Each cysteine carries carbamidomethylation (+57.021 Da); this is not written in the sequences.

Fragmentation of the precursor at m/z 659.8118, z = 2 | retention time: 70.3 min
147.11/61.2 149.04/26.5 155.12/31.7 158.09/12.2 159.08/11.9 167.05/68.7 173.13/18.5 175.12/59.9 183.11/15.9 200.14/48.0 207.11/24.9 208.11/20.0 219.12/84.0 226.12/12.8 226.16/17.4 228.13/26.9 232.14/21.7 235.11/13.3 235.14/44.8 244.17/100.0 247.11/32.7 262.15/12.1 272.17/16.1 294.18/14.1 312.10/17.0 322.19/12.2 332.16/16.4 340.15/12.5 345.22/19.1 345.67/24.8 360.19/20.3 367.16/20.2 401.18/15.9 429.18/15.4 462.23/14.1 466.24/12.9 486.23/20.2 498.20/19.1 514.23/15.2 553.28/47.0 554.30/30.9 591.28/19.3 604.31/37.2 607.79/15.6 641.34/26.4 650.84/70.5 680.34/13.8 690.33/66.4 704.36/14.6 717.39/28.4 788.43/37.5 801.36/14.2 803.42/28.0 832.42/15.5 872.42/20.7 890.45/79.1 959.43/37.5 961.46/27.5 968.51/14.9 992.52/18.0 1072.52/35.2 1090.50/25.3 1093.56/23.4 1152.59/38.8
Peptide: M[Oxidation]VLSACSPYFK (very high)
Elemental formula: C59H91N13O17S2 | Theoretical neutral mass: 1317.6097 Da | Precursor mass error: -0.5 ppm | Matched intensity: 20% | From protein: BTB domain-containing protein (A0A8R2M461) | Location: 47-57 | Order taken from the database: M1-V2, S4-A5, C6-S7, P8-Y9
Fragment ions: a_2 at 219.12, y_1 at 147.11, y_8 at 959.43, y_9 at 1072.52, b_2 at 247.11, y_4 at 554.30, b_3 at 360.19, b_2-CH4SO at 183.11, y_6²⁺ at 401.18, y_6 at 801.36, y_2 at 294.18

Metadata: Derived from Bombyx mori. Conditions of this sample: material: whole animal; time: pupa, day 3 post-pupation; stage: pupa. Enzymatic digestion was performed using trypsin. These are HCD spectra acquired on Orbitrap Exploris 480.